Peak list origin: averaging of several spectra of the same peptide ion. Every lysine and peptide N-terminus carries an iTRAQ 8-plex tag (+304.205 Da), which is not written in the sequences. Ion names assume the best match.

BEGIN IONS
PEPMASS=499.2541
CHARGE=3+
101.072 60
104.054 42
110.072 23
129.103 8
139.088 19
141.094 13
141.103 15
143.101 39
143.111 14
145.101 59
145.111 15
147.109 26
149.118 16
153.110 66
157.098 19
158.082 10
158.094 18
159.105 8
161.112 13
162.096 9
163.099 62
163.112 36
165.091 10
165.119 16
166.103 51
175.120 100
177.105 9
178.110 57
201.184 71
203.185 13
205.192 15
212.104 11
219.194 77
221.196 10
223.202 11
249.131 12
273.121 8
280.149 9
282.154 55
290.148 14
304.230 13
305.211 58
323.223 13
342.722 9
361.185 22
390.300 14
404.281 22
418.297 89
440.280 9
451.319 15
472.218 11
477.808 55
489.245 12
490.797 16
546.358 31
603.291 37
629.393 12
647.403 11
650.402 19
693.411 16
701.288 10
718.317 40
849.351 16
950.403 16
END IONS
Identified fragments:
- 175.120: y1 +R
- 290.148: y2 +D
- 361.185: y3 +A
- 489.245: y4 +Q
- 603.291: y5 +N
- 718.317: y6 +D
- 849.351: y7 +M
- 950.403: y8 +T
- 418.297: b1 +I
- 546.358: b2 +Q
- 647.403: b3 +T
- 158.094: y1-NH3
- 273.121: y2-NH3
- 472.218: y4-NH3
- 701.288: y6-NH3
- 629.393: b3-H2O
- 390.300: a1
- 101.072: imm(Q)
- 104.054: imm(M)
- 305.211: tag ion
Proposed sequence: IQTMDNQADR
Conf.: secure
Mods: only the fixed ones
Formula: C53[13C]7H102N19[15N]O22S
Theoretical neutral mass: 1494.7403 Da
Bond coverage: 9 of 9
Taxon: Escherichia coli

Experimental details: Organism: Escherichia coli. Fragment ions were generated by HCD.